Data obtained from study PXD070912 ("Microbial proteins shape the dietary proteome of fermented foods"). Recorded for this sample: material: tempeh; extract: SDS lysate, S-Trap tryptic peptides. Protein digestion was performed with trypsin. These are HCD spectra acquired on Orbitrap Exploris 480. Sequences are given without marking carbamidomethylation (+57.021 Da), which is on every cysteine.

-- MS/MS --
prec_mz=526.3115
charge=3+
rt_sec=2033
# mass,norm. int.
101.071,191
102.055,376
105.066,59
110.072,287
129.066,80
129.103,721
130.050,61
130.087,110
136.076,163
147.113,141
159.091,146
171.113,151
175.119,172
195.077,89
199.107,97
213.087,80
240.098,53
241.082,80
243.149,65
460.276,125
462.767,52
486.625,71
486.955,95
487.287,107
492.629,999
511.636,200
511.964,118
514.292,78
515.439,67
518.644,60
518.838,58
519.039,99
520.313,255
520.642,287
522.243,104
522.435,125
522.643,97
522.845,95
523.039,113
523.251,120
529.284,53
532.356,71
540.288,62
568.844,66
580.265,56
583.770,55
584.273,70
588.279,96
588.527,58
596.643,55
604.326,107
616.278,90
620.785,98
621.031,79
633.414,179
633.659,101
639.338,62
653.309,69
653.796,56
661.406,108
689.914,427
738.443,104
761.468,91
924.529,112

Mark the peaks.
imm(Q) at 101.071, imm(Y) at 136.076, a2 at 171.113, y1 at 175.119, b2 at 199.107, y12+++ at 460.276, y7++ at 462.767, y13+++ at 492.629, b10-H2O++ at 514.292, p-H2O+++ at 520.313, p-NH3+++ at 520.642, y4 at 532.356, y9++ at 568.844, y5 at 633.414, y11++ at 661.406, y12++ at 689.914, y13++ at 738.443, y6 at 761.468, y7 at 924.529

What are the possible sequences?
#1 TPGGKLVYQTTKKR (high, 99%)